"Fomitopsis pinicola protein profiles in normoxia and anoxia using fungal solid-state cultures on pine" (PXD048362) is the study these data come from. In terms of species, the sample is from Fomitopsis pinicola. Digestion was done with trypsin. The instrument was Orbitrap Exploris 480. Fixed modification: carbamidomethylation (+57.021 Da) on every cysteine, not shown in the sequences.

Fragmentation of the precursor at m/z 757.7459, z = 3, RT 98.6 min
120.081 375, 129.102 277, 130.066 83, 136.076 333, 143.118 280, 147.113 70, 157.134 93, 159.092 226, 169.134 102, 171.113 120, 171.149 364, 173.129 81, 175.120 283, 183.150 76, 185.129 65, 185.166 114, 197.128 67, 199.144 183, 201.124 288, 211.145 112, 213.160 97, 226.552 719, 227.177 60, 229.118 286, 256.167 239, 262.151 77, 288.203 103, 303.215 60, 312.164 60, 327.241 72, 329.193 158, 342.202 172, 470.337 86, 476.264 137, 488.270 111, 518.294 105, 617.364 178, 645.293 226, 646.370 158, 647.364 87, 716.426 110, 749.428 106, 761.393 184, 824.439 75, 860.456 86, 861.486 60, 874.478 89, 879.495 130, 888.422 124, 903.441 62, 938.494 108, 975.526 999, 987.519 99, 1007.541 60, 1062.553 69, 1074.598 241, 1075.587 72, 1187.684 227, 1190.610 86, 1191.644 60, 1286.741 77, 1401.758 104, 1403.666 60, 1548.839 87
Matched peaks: 175.120 = y1, 329.193 = y3, 476.264 = y4, 646.370 = y6, 761.393 = y7, 860.456 = y8, 1062.553 = y10, 1190.610 = y12, 229.118 = b2, 342.202 = b3, 312.164 = y3-NH3, 1403.666 = y14-NH3, 1191.644 = b12-H2O, 201.124 = a2, 120.081 = imm F
Likeliest peptide: DILVTPVLTEGATTVDGIFPGR, fairly confident
Formula: C102H167N25O33; Theoretical neutral mass: 2270.2158 Da; Cleavages seen: 10 of 21